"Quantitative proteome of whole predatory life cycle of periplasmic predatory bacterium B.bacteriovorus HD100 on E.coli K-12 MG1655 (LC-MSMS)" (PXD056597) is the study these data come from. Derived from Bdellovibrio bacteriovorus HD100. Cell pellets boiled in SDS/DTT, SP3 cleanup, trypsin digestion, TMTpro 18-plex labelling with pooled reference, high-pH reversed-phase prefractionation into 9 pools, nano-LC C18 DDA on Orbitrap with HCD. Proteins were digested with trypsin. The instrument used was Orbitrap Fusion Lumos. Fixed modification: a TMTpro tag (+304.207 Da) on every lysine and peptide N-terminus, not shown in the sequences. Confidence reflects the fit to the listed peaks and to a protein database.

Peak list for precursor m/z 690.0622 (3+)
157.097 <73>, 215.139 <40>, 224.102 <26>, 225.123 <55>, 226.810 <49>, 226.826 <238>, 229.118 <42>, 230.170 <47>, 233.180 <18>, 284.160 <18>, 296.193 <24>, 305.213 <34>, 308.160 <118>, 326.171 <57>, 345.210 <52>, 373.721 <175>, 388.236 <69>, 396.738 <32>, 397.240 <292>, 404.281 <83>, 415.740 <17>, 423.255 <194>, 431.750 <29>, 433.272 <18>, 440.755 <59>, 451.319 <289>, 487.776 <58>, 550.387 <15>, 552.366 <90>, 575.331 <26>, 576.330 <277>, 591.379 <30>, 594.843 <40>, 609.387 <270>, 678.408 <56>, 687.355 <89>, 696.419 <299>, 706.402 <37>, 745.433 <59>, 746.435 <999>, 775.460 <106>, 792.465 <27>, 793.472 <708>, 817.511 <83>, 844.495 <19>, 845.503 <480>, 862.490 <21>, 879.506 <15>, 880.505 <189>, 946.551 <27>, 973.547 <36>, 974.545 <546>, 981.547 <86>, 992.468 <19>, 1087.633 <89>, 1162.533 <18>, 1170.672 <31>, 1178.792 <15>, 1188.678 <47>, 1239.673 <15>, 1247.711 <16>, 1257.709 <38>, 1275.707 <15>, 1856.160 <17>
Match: VGDLGVELTSPSGTK, probability 99%
Mods: only the fixed ones; Formula: C78[13C]14H156N18[15N]4O30; Monoisotopic mass: 2067.1709 Da; Mass error: -3.0 ppm; Bond coverage: 12 of 14; Protein: Putative extracellular serine protease (Bd0376, Q6MQT4); Protein's organism: Bdellovibrio bacteriovorus; Measured neutral mass: 2067.165 Da; Stretches of unproven order: G2-D3, L4-G5
Assignments: 451.319 [y1] | 552.366 [y2] | 609.387 [y3] | 696.419 [y4] | 793.472 [y5] | 397.240 [y5²⁺] | 880.505 [y6] | 440.755 [y6²⁺] | 981.547 [y7] | 404.281 [b1] | 576.330 [b3] | 746.435 [b5] | 845.503 [b6] | 974.545 [b7] | 1087.633 [b8] | 1188.678 [b9] | 1275.707 [b10] | 591.379 [y3-H2O] | 296.193 [y3-H2O²⁺] | 678.408 [y4-H2O] | 775.460 [y5-H2O] | 388.236 [y5-H2O²⁺] | 862.490 [y6-H2O] | 431.750 [y6-H2O²⁺] | 1170.672 [b9-H2O] | 817.511 [a6] | 946.551 [a7] | 1247.711 [a10] | 157.097 [int GV] | 215.139 [int LT] | 229.118 [int DL] | 305.213 [cleaved tag]